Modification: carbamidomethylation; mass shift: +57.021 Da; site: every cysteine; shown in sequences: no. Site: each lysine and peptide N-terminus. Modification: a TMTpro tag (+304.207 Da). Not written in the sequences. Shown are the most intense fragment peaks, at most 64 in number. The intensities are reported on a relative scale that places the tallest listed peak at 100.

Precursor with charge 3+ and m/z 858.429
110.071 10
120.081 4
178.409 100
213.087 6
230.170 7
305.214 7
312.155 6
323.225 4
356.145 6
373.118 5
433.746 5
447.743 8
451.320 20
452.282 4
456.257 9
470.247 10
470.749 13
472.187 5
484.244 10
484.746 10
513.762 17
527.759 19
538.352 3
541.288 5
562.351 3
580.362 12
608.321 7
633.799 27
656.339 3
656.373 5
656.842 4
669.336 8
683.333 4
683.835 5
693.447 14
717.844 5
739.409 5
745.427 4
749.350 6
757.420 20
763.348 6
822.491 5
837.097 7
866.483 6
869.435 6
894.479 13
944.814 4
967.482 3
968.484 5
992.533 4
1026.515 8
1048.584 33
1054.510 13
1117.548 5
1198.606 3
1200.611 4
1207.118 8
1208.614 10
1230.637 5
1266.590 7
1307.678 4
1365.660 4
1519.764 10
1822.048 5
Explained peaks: [(451.320, "y1 +K"), (580.362, "y2 +E"), (693.447, "y3 +L"), (822.491, "y4 +E"), (1307.678, "y8"), (1519.764, "y10 +PD"), (452.282, "b1 +F"), (656.373, "b3 +GF"), (757.420, "b4 +T"), (894.479, "b5 +H"), (447.743, "b5++"), (1054.510, "b6 +C"), (527.759, "b6++"), (1266.590, "b8 +PD"), (633.799, "b8++"), (562.351, "y2-H2O"), (739.409, "b4-H2O"), (866.483, "a5"), (1026.515, "a6"), (373.118, "int(CPD)"), (110.071, "H immonium"), (120.081, "F immonium"), (305.214, "cleaved tag")]
Peptide matches: {"FGFTHCPDICPDELEK": "99%"}
PTMs: only the fixed ones; Elemental formula: C102[13C]14H175N23[15N]4O34S2; Backbone bonds with an ion: 10 of 15; Species: Homo sapiens; Peptide ends: one end was not made by the enzyme; Residues whose order the peaks leave open: G2-F3, P7-D8, I9-D12

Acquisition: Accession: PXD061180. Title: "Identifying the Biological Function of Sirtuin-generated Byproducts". Organism(s): Homo sapiens. Proteolysis: trypsin. MS instrument: Orbitrap Fusion Lumos | fragmentation: HCD.